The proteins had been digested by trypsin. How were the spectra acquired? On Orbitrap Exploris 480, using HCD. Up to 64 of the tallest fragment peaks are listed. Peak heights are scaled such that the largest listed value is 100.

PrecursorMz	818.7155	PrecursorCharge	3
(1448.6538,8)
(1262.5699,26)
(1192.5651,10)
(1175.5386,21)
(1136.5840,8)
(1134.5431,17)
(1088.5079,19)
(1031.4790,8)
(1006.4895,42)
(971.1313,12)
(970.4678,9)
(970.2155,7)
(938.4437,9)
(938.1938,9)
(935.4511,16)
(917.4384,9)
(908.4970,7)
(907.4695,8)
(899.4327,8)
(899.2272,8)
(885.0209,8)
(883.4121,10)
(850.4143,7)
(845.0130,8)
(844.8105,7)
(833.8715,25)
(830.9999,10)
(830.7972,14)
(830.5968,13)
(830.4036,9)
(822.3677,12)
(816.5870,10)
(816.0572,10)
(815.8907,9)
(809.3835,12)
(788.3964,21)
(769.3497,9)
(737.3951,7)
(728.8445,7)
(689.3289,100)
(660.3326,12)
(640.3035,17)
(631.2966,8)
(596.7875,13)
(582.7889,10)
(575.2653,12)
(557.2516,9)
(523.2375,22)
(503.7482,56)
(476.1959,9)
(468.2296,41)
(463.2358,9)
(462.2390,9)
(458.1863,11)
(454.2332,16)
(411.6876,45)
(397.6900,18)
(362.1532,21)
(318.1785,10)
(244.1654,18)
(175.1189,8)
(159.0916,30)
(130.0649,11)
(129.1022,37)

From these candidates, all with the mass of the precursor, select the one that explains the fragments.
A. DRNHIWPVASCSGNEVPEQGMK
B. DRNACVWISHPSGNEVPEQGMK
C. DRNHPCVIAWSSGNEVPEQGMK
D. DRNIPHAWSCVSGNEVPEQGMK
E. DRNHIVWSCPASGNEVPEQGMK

Answer: C
b and y ions with a match: 12 for A, 12 for B, 23 for C, 11 for D and 12 for E.

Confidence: 99%
Fragment assignments:
129.1022	y1-H2O
159.0916	imm(W)
362.1532	b6^2
411.6876	b7^2
454.2332	int(VPEQ)
463.2358	y4
468.2296	b8^2
503.7482	b9^2
523.2375	b4
596.7875	b10^2
631.2966	b11-H2O^2
640.3035	b11^2
689.3289	y6
769.3497	b14^2
788.3964	y7
822.3677	b7
833.8715	b15^2
883.4121	b16^2
899.4327	y8-H2O
917.4384	y8
935.4511	b8
1006.4895	b9
1031.4790	y9
1088.5079	y10
1175.5386	y11
1192.5651	b10
1262.5699	y12
1448.6538	y13